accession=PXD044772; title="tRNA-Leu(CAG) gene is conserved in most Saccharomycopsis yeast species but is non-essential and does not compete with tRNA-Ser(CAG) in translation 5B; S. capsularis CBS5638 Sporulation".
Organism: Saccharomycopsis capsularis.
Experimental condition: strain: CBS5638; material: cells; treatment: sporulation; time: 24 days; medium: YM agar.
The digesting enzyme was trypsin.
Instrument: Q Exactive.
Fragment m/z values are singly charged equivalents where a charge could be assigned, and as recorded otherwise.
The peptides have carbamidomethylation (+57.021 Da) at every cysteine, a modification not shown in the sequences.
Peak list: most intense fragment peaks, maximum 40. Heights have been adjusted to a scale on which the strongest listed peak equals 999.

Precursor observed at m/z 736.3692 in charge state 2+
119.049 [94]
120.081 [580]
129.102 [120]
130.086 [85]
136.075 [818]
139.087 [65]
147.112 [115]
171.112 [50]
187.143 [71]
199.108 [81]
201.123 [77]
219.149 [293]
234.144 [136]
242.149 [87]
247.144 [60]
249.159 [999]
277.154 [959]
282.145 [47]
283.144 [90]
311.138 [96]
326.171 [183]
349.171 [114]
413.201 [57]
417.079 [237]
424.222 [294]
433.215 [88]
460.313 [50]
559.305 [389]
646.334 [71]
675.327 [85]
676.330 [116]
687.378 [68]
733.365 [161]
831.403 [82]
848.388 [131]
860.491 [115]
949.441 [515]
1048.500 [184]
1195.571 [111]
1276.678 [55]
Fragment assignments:
- y1+, 147.11
- y2+, 234.14
- y3+, 349.17
- y5+, 559.31
- y6+, 646.33
- y7+, 733.37
- y8+, 848.39
- y9+, 949.44
- y10+, 1048.50
- y11+, 1195.57
- b2+, 277.15
- b3+, 424.22
- y1-H2O+, 129.10
- y1-NH3+, 130.09
- a2+, 249.16
- internal-VT, 201.12
- internal-FV-CO, 219.15
- internal-FV, 247.14
- internal-YF-CO, 283.14
- internal-YF, 311.14
- internal-PLD, 326.17
- internal-SPLD, 413.20
- F immonium, 120.08
- Y immonium, 136.08
First choice: LYFVTDSSPLDSK 99%
Calculated monoisotopic mass: 1470.7242 Da | Error: -0.3 ppm | Share of listed intensity explained: 83% | Bond coverage: 10 of 12 | Source protein: GTP-binding protein (DASC09_040530, A0AAV5QPM6) | Neutral mass: 1470.724 Da | Order not fixed by the main ion series: L1-Y2, P9-L10